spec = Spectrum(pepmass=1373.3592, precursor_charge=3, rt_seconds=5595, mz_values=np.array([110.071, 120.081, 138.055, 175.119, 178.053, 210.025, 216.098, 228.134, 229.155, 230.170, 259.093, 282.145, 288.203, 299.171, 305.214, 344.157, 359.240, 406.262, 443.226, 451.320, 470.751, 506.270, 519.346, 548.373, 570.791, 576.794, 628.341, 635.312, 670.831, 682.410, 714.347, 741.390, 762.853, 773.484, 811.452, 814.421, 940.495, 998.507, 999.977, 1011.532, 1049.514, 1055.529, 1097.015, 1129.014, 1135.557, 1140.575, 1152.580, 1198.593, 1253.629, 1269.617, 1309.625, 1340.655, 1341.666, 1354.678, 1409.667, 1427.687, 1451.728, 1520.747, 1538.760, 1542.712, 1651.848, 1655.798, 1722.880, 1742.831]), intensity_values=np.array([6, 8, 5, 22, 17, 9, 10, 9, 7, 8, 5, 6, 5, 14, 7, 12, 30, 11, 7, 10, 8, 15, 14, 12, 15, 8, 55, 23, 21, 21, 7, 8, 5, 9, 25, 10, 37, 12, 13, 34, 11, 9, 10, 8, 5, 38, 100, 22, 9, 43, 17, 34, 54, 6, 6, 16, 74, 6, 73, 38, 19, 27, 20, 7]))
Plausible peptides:
1. [TMTpro]-TLYEEAEEASDISQQVANLAISPTTPGPSWPGDALR	very strong
Formula: C174[13C]7H282N44[15N]2O63
Theoretical neutral mass: 4117.0452 Da
Mass error: +2.6 ppm
Explained intensity: 77%
Observed mass: 4117.056 Da
Stretches of unproven order: Q14-L19, P28-S29, P31-D33
Annotation: y1 (175.119) | int. SQ (216.098) | int. QV (228.134) | int. EE (259.093) | y2 (288.203) | int. QVA (299.171) | cleaved tag (305.214) | int. SQQ (344.157) | y3 (359.240) | b1 (406.262) | int. SQQV (443.226) | b2 (519.346) | y11^2 (576.794) | y6 (628.341) | b3 (682.410) | b4 (811.452) | y7 (814.421) | b5 (940.495) | y9 (998.507) | b6 (1011.532) | y10 (1055.529) | y11-17 (1135.557) | b7 (1140.575) | y11 (1152.580) | y12 (1253.629) | b8 (1269.617) | b9 (1340.655) | b9 M+1 (1341.666) | y13 (1354.678) | b10-18 (1409.667) | b10 (1427.687) | y14 (1451.728) | y15-18 (1520.747) | y15 (1538.760) | b11 (1542.712) | y16 (1651.848) | b12 (1655.798) | y17 (1722.880) | b13 (1742.831)

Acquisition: The study covers Acyrthosiphon pisum and Mus musculus. Proteins were proteolysed with trypsin. Ion dissociation was performed by HCD.